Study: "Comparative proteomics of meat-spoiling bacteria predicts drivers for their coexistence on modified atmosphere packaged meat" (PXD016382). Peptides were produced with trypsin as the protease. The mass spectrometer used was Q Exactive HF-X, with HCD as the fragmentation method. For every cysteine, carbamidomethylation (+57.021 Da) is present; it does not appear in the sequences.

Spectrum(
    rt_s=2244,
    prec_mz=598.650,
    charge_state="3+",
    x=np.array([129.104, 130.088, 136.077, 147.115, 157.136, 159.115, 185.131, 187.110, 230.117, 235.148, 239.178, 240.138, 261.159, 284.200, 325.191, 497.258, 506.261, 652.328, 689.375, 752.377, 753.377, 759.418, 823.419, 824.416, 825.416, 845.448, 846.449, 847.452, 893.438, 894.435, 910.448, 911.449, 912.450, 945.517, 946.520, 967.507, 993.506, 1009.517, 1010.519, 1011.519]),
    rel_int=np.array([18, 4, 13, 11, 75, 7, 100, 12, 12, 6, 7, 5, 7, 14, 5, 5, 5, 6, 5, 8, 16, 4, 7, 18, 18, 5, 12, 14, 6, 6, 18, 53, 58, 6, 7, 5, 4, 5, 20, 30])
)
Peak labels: 147.115 [y1] | 652.328 [b11^2] | 824.416 [b14^2] | 130.088 [y1-NH3] | 235.148 [a2] | 136.077 [immonium Y]
Rank 1: VYQNLM(ox)VDVKPTNEK, probability 0.45